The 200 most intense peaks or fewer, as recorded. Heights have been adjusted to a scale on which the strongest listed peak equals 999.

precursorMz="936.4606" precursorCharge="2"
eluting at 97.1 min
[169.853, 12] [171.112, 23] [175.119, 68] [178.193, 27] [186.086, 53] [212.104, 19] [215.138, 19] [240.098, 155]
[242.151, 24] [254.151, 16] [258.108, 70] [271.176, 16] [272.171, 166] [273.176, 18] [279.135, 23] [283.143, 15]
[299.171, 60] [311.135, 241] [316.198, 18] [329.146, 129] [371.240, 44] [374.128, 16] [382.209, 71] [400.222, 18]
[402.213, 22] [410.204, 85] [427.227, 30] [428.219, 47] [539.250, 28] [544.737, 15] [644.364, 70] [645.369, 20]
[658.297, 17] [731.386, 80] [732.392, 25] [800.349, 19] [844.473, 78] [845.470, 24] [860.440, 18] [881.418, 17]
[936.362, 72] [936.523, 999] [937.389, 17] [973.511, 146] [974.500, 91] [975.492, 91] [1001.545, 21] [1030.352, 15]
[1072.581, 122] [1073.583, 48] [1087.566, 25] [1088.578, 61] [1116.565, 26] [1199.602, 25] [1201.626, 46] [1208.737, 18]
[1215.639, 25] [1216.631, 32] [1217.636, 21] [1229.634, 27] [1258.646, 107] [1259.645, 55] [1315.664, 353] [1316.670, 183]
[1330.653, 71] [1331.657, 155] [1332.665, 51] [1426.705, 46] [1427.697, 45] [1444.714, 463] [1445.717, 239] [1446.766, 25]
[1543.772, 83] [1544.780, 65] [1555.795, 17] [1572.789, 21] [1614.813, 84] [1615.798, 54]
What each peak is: y1 +R at 175.119 | y2 +P at 272.171 | y3 +V at 371.240 | y6 +SC[+57.0215]L at 731.386 | y7 +L at 844.473 | y8 +E at 973.511 | y9 +V at 1072.581 | y10 +E at 1201.626 | y11 +G at 1258.646 | y12 +G at 1315.664 | y13 +E at 1444.714 | y14 +V at 1543.772 | y15 +A at 1614.813 | b2 +EQ at 258.108 | b3 +A at 329.146 | b4 +V at 428.219 | b8 at 800.349 | y13-H2O at 1426.705 | b2-H2O at 240.098 | b3-H2O at 311.135 | b4-H2O at 410.204 | b5-H2O at 539.250 | a4 at 400.222 | internal AV at 171.112 | y2 iso1 at 273.176 | y6 iso1 at 732.392 | y7 iso1 at 845.470 | y9 iso1 at 1073.583 | y11 iso1 at 1259.645 | y12 iso1 at 1316.670 | y13-H2O iso1 at 1427.697 | y13 iso1 at 1445.717 | y14 iso1 at 1544.780
Proposed peptides:
#1 EQAVEGGEVELSC[+57.0215]LVPR: 0.99
Molecular formula: C78H130N22O29S
Calculated mass: 1870.9095 Da
Precursor error: -1.5 ppm
Share of listed intensity explained: 57%
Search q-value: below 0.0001
Source protein: Cell adhesion molecule 4 (CADM4, Q8NFZ8)
Residues: 133-149
Species: Homo sapiens
Observed mass: 1870.907 Da
Likely co-fragmented peptide: ANLQIDQINTDLNLER [z=2] - b2 at 186.086 | b3 at 299.171 | b4 at 427.227 | y9 at 1087.566 | y10 at 1215.639 | y11 at 1330.653

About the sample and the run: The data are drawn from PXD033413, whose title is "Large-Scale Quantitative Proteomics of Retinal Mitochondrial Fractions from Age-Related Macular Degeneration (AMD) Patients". Derived from Homo sapiens. Experimental condition: material: retinal pigment epithelium, organelle-enriched fraction; clinical group: early AMD (Minnesota Grading System stage 2). Digestion was done with trypsin. Which instrument? Orbitrap Fusion Lumos.